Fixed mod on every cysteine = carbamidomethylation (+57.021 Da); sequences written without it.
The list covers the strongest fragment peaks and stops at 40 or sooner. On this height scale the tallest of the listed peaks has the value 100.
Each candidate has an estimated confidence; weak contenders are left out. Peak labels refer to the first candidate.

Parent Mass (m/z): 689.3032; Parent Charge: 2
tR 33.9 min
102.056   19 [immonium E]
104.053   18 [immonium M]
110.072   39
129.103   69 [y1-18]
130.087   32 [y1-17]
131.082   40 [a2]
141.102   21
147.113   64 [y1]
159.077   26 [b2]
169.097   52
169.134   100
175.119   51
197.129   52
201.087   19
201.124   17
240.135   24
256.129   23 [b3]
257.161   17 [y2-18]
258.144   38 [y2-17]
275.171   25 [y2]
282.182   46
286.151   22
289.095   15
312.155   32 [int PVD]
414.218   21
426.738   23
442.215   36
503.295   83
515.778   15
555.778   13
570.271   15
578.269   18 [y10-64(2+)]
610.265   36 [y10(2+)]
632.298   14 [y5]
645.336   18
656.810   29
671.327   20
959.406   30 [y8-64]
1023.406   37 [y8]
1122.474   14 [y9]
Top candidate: SAPVDEM[+15.9949]NQDQK, probability 99%
Mods: oxidation on M7 | Formula: C54H88N16O24S | Theoretical neutral mass: 1376.5878 Da | Mass error: +2.9 ppm | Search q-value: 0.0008 | Protein's organism: Caenorhabditis elegans | Neutral mass: 1376.592 Da | Residues the ladder does not order: S1-A2, D5-M7, N8-D10

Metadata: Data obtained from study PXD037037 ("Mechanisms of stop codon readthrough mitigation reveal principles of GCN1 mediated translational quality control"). Species listed for the study: Caenorhabditis elegans and Homo sapiens. Protease for the digest: trypsin. The instrument was Q Exactive HF, and the fragmentation method was HCD.